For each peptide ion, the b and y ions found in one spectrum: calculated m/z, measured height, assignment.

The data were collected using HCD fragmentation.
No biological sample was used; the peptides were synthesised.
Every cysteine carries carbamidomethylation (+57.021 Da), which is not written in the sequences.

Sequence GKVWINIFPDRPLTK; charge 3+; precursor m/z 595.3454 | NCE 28
<pre>
147.1128:14 (y1)
186.1237:100 (b2)
248.1605:7 (y2)
285.1921:45 (b3)
292.6814:1 (b5++)
307.7029:8 (y5++)
349.7029:7 (b6++)
361.2445:1 (y3)
406.2449:7 (b7++)
413.7427:32 (y7++)
458.2973:5 (y4)
471.2714:11 (b4)
479.7791:1 (b8++)
487.2769:23 (y8++)
528.3055:2 (b9++)
543.8190:4 (y9++)
584.3555:10 (b5)
600.8404:25 (y10++)
614.3984:8 (y5)
657.3824:35 (y11++)
663.8695:1 (b11++)
698.3984:22 (b6)
729.4254:4 (y6)
750.4221:77 (y12++)
768.9379:3 (b13++)
799.9563:70 (y13++)
811.4825:31 (b7)
819.4617:4 (b14++)
826.4781:99 (y7)
958.5509:3 (b8)
973.5466:26 (y8)
1086.6306:6 (y9)
1170.6306:1 (b10)
1200.6736:11 (y10)
1313.7576:4 (y11)
</pre>

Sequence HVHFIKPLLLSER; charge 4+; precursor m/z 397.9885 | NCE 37
<pre>
175.1190:54 (y1)
187.6004:13 (b3++)
237.1346:36 (b2)
261.1346:3 (b4++)
304.1616:10 (y2)
317.6766:1 (b5++)
374.1935:15 (b3)
381.7241:1 (b6++)
391.1936:100 (y3)
429.2642:1 (b11+++)
430.2505:6 (b7++)
486.7925:4 (b8++)
504.2776:71 (y4)
521.2619:20 (b4)
617.3617:14 (y5)
634.3460:18 (b5)
730.4457:1 (y6)
762.4410:3 (b6)
827.4985:6 (y7)
</pre>

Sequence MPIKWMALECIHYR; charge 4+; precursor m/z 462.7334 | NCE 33
<pre>
175.1190:35 (y1)
229.1005:3 (b2)
238.1242:23 (y3++)
294.6663:5 (y4++)
338.1823:59 (y2)
342.1846:4 (b3)
374.6816:23 (y5++)
439.2029:22 (y6++)
470.2795:3 (b4)
475.2412:100 (y3)
495.7449:35 (y7++)
502.9163:19 (y11+++)
531.2635:40 (y8++)
540.6110:6 (y12+++)
572.9619:16 (y13+++)
588.3253:43 (y4)
596.7837:24 (y9++)
689.8234:28 (y10++)
748.3559:79 (y5)
753.8708:33 (y11++)
810.4129:4 (y12++)
858.4365:2 (b7)
877.3985:65 (y6)
971.5205:2 (b8)
990.4825:38 (y7)
1061.5197:45 (y8)
1192.5602:24 (y9)
1378.6395:9 (y10)
</pre>

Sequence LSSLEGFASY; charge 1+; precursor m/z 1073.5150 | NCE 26
<pre>
182.0812:3 (y1)
201.1234:9 (b2)
269.1132:24 (y2)
288.1554:12 (b3)
340.1503:15 (y3)
401.2395:12 (b4)
487.2187:11 (y4)
530.2820:44 (b5)
544.2402:27 (y5)
673.2828:48 (y6)
734.3719:87 (b7)
786.3668:21 (y7)
805.4091:100 (b8)
873.3989:18 (y8)
892.4411:55 (b9)
960.4309:3 (y9)
</pre>

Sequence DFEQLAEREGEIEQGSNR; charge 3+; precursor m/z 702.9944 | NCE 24
<pre>
175.1190:3 (y1)
263.1026:33 (b2)
281.1406:4 (y5++)
289.1619:3 (y2)
345.6619:5 (y6++)
376.1939:5 (y3)
392.1452:21 (b3)
402.2039:9 (y7++)
433.2154:35 (y4)
495.2360:6 (y9++)
495.2380:6 (b8++)
520.2038:18 (b4)
559.7573:4 (y10++)
559.7593:4 (b9++)
561.2739:41 (y5)
588.2700:6 (b10++)
633.2878:19 (b5)
637.8078:17 (y11++)
652.7913:22 (b11++)
690.3165:50 (y6)
702.3291:36 (y12++)
704.3250:8 (b6)
709.3333:5 (b12++)
737.8477:100 (y13++)
773.8546:5 (b13++)
794.3897:65 (y14++)
803.4006:19 (y7)
833.3676:3 (b7)
837.8839:1 (b14++)
858.4190:49 (y15++)
866.3947:1 (b15++)
922.9403:42 (y16++)
932.4432:4 (y8)
989.4647:9 (y9)
989.4687:9 (b8)
1118.5072:6 (y10)
1118.5112:6 (b9)
1175.5327:3 (b10)
1304.5753:19 (b11)
1417.6594:5 (b12)
1546.7020:2 (b13)
</pre>

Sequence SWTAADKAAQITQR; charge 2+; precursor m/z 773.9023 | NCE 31
<pre>
175.1190:15 (y1)
274.1186:62 (b2)
303.1775:4 (y2)
375.1663:26 (b3)
404.2252:21 (y3)
446.2034:9 (b4)
458.2722:11 (y8++)
515.7856:7 (y9++)
517.2405:7 (b5)
517.3093:13 (y4)
551.3042:21 (y10++)
586.8228:28 (y11++)
632.2675:8 (b6)
637.3466:71 (y12++)
645.3679:20 (y5)
716.4050:62 (y6)
730.3862:10 (y13++)
760.3624:1 (b7)
787.4421:100 (y7)
831.3995:14 (b8)
902.4366:4 (b9)
915.5370:65 (y8)
1030.5640:71 (y9)
1101.6011:60 (y10)
1143.5793:2 (b11)
1172.6382:42 (y11)
1273.6859:42 (y12)
</pre>

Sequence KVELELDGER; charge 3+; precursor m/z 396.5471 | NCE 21
<pre>
175.1190:8 (y1)
181.0951:1 (y3++)
228.1707:2 (b2)
238.6086:9 (y4++)
295.1506:15 (y5++)
300.1736:1 (b5++)
304.1616:4 (y2)
357.2133:10 (b3)
361.1830:51 (y3)
470.2973:39 (b4)
476.2100:100 (y4)
589.2940:35 (y5)
599.3399:77 (b5)
712.4240:7 (b6)
</pre>

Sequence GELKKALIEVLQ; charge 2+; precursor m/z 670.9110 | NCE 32
<pre>
147.0764:100 (y1)
187.0713:17 (b2)
260.1605:71 (y2)
300.1554:6 (b3)
359.2289:3 (y3)
427.2789:4 (b8++)
428.2504:3 (b4)
488.2715:3 (y4)
491.8002:15 (b9++)
541.3344:24 (b10++)
556.3453:7 (b5)
577.8790:1 (y10++)
597.8765:10 (b11++)
627.3824:12 (b6)
740.4665:21 (b7)
853.5505:27 (b8)
913.5717:2 (y8)
982.5931:23 (b9)
1041.6666:2 (y9)
1081.6616:32 (b10)
1194.7456:10 (b11)
</pre>

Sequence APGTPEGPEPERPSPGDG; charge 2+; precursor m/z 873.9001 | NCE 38
<pre>
169.0972:40 (b2)
191.0663:2 (y2)
226.1186:38 (b3)
327.1663:31 (b4)
345.1405:56 (y4)
432.1725:5 (y5)
456.2145:4 (y9++)
529.2253:17 (y6)
553.2617:3 (b6)
569.2622:2 (y11++)
597.7729:2 (y12++)
610.2831:6 (b7)
685.3264:27 (y7)
710.8206:11 (y14++)
761.3444:1 (y15++)
814.3690:5 (y8)
836.3785:23 (b9)
836.3841:23 (b17++)
838.3815:3 (y17++)
911.4218:100 (y9)
1040.4644:8 (y10)
1062.4739:10 (b11)
1137.5171:40 (y11)
1194.5386:86 (y12)
1218.5750:1 (b12)
1323.5812:23 (y13)
1420.6339:79 (y14)
1521.6816:2 (y15)
1578.7030:12 (y16)
</pre>

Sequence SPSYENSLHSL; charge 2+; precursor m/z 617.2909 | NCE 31
<pre>
110.0706:72 (imm(H))
132.1019:7 (y1)
185.0921:100 (b2)
219.1339:18 (y2)
272.1241:33 (b3)
356.1928:84 (y3)
435.1874:5 (b4)
469.2769:13 (y4)
508.2276:27 (b9++)
551.7437:10 (b10++)
556.3090:19 (y5)
564.2300:12 (b5)
573.7749:67 (y10++)
670.3519:41 (y6)
678.2729:7 (b6)
765.3050:5 (b7)
799.3945:63 (y7)
878.3890:8 (b8)
962.4578:47 (y8)
1015.4479:5 (b9)
1049.4899:87 (y9)
1146.5426:3 (y10)
</pre>

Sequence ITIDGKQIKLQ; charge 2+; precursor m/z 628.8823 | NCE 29
<pre>
147.0764:39 (y1)
215.1390:64 (b2)
260.1605:41 (y2)
328.2231:1 (b3)
379.2502:1 (y6++)
388.2554:25 (y3)
407.7609:16 (y7++)
443.2500:13 (b4)
465.2744:59 (y8++)
499.3057:9 (b9++)
500.2715:2 (b5)
501.3395:9 (y4)
521.8164:100 (y9++)
555.8477:28 (b10++)
572.3402:71 (y10++)
628.3665:15 (b6)
756.4250:8 (b7)
757.4930:5 (y6)
814.5145:21 (y7)
869.5091:12 (b8)
929.5414:71 (y8)
997.6041:15 (b9)
1042.6255:32 (y9)
1110.6881:9 (b10)
1143.6732:6 (y10)
</pre>

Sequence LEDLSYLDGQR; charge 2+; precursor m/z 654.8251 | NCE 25
<pre>
175.1190:9 (y1)
243.1339:48 (b2)
358.1609:73 (b3)
360.1990:16 (y3)
376.1903:6 (y6++)
471.2449:14 (b4)
475.2259:57 (y4)
476.2484:29 (y8++)
533.7618:2 (y9++)
558.2770:9 (b5)
588.3100:51 (y5)
721.3403:8 (b6)
751.3734:54 (y6)
834.4244:3 (b7)
838.4053:100 (y7)
951.4894:32 (y8)
1066.5164:81 (y9)
1195.5590:7 (y10)
</pre>

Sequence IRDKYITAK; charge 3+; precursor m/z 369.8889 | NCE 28
<pre>
147.1128:63 (y1)
216.6445:4 (y4++)
218.1499:44 (y2)
257.1608:6 (b4++)
270.1924:9 (b2)
298.1761:6 (y5++)
319.1976:100 (y3)
338.6925:47 (b5++)
362.2236:4 (y6++)
385.2194:21 (b3)
395.2345:11 (b6++)
432.2816:62 (y4)
445.7584:5 (b7++)
481.2769:12 (b8++)
497.7876:10 (y8++)
513.3143:79 (b4)
595.3450:22 (y5)
676.3777:37 (b5)
789.4617:7 (b6)
</pre>